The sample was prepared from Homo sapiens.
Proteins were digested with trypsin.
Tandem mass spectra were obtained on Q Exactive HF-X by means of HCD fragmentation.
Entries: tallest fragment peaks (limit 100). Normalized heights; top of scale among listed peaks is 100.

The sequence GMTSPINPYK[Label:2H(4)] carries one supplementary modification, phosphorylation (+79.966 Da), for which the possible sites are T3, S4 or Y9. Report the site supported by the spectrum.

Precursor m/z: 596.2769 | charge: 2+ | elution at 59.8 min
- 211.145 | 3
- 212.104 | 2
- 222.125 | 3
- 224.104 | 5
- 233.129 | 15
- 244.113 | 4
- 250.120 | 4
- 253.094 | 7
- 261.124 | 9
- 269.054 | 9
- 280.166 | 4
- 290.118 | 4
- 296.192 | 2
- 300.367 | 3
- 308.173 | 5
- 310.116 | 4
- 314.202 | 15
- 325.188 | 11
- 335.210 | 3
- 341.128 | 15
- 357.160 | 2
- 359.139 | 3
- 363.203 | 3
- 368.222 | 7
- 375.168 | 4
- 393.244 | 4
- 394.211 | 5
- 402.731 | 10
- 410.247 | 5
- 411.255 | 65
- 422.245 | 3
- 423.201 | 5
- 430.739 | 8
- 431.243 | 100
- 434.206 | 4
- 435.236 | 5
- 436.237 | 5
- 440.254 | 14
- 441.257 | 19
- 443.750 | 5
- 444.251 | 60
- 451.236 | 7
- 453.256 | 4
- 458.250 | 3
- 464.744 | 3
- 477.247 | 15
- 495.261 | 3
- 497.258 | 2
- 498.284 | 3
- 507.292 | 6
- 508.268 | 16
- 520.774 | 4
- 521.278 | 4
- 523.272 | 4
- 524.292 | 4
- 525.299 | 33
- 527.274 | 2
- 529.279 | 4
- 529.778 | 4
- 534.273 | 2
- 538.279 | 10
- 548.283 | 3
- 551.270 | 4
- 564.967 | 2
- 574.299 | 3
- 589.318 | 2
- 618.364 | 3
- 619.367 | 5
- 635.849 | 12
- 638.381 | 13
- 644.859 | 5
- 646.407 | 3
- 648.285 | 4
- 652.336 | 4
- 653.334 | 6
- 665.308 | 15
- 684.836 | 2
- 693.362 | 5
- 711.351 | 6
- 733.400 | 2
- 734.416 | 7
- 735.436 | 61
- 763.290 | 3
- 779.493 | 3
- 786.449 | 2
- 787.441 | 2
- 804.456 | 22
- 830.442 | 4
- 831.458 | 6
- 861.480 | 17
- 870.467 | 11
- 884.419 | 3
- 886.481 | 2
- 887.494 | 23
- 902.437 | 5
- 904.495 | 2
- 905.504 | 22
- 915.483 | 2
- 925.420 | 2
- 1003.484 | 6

The ion evidence from b3 at 290.118 and y7 at 902.437 matches a modified S4 and not a modification on T3. When tested against y3 at 411.255, y4 at 525.299 and y6 at 735.436, the placement at S4 holds and the placement at Y9 does not. The modified residue is S4: GMTS[Phospho]PINPYK[Label:2H(4)].

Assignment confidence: 99%
Fragment matches: b3 290.118 | y2-H2O 296.192 | y2 314.202 | internal PIN 325.188 | b4-H3PO4 359.139 | y6(2+) 368.222 | internal NPY 375.168 | y3-H2O 393.244 | y7-H3PO4(2+) 402.731 | y3 411.255 | y8-H3PO4(2+) 453.256 | y4-H2O 507.292 | y4-NH3 508.268 | y4 525.299 | y5 638.381 | y6 735.436 | b7-H2O 763.290 | y7-H3PO4 804.456 | y7-H2O 884.419 | y7 902.437 | y8-H3PO4 905.504 | y8 1003.484